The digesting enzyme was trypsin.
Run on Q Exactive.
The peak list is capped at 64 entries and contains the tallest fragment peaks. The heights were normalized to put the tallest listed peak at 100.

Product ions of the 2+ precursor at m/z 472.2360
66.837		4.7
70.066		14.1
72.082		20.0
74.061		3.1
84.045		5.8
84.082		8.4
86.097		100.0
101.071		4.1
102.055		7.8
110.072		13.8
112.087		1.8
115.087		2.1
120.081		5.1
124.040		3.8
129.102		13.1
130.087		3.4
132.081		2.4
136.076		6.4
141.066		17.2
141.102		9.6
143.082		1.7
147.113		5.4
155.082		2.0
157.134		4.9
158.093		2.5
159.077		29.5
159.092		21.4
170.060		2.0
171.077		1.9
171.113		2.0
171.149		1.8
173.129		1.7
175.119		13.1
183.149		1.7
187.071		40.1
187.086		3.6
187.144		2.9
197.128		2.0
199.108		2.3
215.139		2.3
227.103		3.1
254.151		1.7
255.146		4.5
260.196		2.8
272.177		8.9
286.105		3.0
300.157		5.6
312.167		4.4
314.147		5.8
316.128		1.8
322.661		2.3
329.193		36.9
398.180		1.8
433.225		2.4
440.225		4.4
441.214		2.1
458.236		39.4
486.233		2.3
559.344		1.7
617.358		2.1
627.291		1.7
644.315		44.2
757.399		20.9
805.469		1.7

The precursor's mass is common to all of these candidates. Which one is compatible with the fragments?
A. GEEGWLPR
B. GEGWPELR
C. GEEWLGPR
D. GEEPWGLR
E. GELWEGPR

Answer: E, GELWEGPR. The matched b and y ions number 4 for A, 3 for B, 5 for C, 3 for D and 9 for E.

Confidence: 99%
Ion assignments: 175.119 [y1 +R], 329.193 [y3 +GP], 458.236 [y4 +E], 644.315 [y5 +W], 322.661 [y5++], 757.399 [y6 +L], 187.071 [b2 +GE], 300.157 [b3 +L], 486.233 [b4 +W], 158.093 [y1-NH3], 255.146 [y2-NH3], 312.167 [y3-NH3], 440.225 [y4-H2O], 441.214 [y4-NH3], 627.291 [y5-NH3], 314.147 [y5-NH3++], 159.077 [a2], 155.082 [internal-GP], 316.128 [internal-WE], 70.066 [Imm-P], 84.045 [Imm-E-H2O], 86.097 [Imm-L/I], 102.055 [Imm-E], 112.087 [Imm-R-NH3], 159.092 [Imm-W]